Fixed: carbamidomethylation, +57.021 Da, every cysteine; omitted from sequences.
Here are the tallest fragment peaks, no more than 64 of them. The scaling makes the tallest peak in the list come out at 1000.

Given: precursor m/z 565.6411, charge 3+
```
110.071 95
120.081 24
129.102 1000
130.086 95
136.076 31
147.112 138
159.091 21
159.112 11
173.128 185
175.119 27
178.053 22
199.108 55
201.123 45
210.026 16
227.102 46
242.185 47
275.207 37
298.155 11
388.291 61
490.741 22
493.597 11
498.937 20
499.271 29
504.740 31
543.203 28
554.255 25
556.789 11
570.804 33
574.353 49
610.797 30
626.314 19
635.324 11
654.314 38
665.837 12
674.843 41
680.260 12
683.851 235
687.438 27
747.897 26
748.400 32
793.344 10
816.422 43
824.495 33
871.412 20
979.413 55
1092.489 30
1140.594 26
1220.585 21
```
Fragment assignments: {"y1": 147.112, "y2": 275.207, "y3": 388.291, "y5": 574.353, "y6": 687.438, "y7": 824.495, "y11": 1140.594, "y11++": 570.804, "y12++": 635.324, "y13++": 683.851, "y14++": 747.897, "y14+++": 498.937, "b2": 201.123, "b9": 871.412, "b10++": 504.740, "b13++": 654.314, "y1-H2O": 129.102, "y1-NH3": 130.086, "y12-H2O++": 626.314, "y13-H2O++": 674.843, "a2": 173.128, "internal-PE-CO": 199.108, "internal-PE": 227.102, "internal-LK": 242.185, "internal-PESGGN(deam)": 543.203, "imm H": 110.071, "y14+++ M+1": 499.271, "y14++ M+1": 748.400}
Candidate peptides:
#1 SLKPESGGN(deam)HIADLKK | 0.99
Mods: deamidation on N9 | Elemental formula: C73H123N21O25 | Calculated mass: 1693.8999 Da | Mass error: +0.9 ppm | Share of listed intensity explained: 85% | Species: Homo sapiens | Observed mass: 1693.901 Da

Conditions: Origin (species): Homo sapiens. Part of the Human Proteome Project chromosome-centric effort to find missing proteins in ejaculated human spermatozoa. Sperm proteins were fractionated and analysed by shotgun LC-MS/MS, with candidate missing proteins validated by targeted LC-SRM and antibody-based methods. Sample conditions: material: ejaculated spermatozoa. Cleavage enzyme: trypsin. Fragmented using HCD.